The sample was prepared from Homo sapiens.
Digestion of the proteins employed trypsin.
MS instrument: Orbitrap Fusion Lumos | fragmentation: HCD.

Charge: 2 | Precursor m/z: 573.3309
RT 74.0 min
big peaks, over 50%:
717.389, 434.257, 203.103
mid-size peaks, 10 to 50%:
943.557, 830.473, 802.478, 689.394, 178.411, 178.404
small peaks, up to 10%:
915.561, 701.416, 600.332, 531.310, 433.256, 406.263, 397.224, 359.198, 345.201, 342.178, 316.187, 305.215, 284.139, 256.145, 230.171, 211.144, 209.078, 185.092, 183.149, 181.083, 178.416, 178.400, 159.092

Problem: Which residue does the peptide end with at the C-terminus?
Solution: S, serine.

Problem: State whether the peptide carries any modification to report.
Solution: Yes, it bears a TMTpro tag on the N-terminus.

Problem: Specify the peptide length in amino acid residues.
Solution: Length: 7 residues.

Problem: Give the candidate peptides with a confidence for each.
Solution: (+304.21)-EPWLLPS
Est. probability: 95%

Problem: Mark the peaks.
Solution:
159.092,W immonium
183.149,internal LP-CO
185.092,y2-H2O
203.103,y2
211.144,internal LP
256.145,internal PW-CO
284.139,internal PW
305.215,cleaved tag
316.187,y3
397.224,internal PWL
406.263,a1
434.257,b1
531.310,b2
689.394,a3
717.389,b3
802.478,a4
830.473,b4
915.561,a5
943.557,b5

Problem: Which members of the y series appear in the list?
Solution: y2 and y3.

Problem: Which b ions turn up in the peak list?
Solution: b1, b2, b3, b4 and b5.

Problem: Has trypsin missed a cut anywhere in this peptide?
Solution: No, none.

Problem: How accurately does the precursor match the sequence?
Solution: Error in ppm: +1.7 (calculated m/z 573.3299).